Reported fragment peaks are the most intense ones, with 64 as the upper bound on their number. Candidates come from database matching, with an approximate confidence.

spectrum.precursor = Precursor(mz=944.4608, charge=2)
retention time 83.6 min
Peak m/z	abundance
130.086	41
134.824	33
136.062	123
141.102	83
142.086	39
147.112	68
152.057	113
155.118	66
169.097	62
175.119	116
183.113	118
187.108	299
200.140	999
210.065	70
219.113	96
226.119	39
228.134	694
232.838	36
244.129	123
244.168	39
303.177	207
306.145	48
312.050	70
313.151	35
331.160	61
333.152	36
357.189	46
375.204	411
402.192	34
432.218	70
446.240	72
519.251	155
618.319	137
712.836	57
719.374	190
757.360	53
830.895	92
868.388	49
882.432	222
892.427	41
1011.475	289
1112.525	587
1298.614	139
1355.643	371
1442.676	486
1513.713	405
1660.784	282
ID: NIFASGK(cm)TEYTVSEQR (favoured, 75%)
Fragment matches:
  169.097 internal VS-H2O
  175.119 y1
  187.108 internal VS
  200.140 a2
  219.113 internal FA
  228.134 b2
  244.129 internal GK(cm)
  303.177 y2
  306.145 internal FAS
  313.151 internal SGK(cm)-H2O
  331.160 internal SGK(cm)
  357.189 b3-H2O
  375.204 b3
  432.218 y3
  446.240 b4
  519.251 y4
  618.319 y5
  712.836 y12-H2O++
  719.374 y6
  757.360 y13++
  830.895 y14++
  882.432 y7
  1011.475 y8
  1112.525 y9
  1298.614 y10
  1355.643 y11
  1442.676 y12
  1513.713 y13
  1660.784 y14

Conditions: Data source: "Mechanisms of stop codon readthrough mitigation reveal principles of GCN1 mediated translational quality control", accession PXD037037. Organisms in this study: Caenorhabditis elegans and Homo sapiens. The proteins had been digested by trypsin. Which instrument and fragmentation? Q Exactive HF and HCD.